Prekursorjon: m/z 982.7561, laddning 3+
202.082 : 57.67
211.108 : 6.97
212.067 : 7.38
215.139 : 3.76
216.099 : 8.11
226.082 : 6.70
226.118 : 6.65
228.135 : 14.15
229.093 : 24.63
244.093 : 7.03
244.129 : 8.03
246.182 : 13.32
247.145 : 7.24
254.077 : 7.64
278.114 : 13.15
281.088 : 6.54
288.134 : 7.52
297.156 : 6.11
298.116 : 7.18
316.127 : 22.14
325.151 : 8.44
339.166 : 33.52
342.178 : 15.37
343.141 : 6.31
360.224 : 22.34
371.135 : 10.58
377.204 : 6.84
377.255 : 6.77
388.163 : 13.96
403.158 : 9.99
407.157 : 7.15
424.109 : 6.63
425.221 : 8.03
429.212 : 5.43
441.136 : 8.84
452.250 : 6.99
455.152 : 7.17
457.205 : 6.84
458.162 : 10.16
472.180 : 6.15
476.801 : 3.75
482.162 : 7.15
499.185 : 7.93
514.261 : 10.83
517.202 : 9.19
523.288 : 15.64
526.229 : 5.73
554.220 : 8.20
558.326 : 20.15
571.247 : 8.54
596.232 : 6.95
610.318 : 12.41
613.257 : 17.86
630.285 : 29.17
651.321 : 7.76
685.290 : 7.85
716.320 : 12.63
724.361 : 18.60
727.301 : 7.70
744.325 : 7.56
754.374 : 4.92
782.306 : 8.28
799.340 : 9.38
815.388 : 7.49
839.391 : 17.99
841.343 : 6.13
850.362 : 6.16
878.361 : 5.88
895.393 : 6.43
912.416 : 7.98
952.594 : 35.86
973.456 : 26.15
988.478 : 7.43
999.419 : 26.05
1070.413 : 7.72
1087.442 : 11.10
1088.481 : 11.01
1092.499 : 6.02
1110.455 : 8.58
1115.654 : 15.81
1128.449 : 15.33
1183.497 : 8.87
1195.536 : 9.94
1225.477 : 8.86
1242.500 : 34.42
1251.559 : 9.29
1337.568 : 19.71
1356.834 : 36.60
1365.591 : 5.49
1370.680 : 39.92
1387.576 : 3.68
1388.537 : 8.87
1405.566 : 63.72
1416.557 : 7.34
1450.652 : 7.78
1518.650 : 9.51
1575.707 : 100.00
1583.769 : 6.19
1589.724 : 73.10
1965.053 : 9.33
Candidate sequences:
1. NSNSNINNNDINNIYNEC(+57.02)DNSYNVK, 99%
Chemical formula: C118H180N38O49S; Monoisotopic mass: 2945.2482 Da; Mass error: -0.6 ppm; Bond coverage: 18 of 24; From protein: Mediator of RNA polymerase II transcription subunit 4, putative (PF3D7_1465200, Q8IKI6); Residues: 84-108; Species: Plasmodium falciparum; Precursor neutral mass: 2945.246 Da
Explained peaks:
1405.566: y11
202.082: b2
1242.500: y10
630.285: b6
999.419: y8
360.224: y3
316.127: b3
724.361: y6
839.391: y7
613.257: b6-NH3
523.288: y4
342.178: internal NIN
1128.449: y9
246.182: y2
610.318: y5
1087.442: b10
458.162: internal NNND
403.158: b4
1518.650: y12
517.202: b5
1183.497: b11-NH3
1388.537: y11-NH3
1225.477: y10-NH3
1110.455: y9-H2O
499.185: b5-H2O
1070.413: b10-NH3
727.301: b7-NH3
744.325: b7
288.134: a3
298.116: b3-H2O
407.157: internal YNE
457.205: internal NNDI
841.343: b8-NH3
429.212: internal NSNI
1387.576: y11-H2O

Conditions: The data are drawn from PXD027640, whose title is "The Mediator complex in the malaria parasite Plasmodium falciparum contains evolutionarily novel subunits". The sample derives from Plasmodium falciparum 3D7. Sample conditions: strain: 3D7; genotype: PfMed31 HA-tagged; treatment: bait: PfMed31-HA. Peptides were produced with trypsin as the protease. MS used: Q Exactive.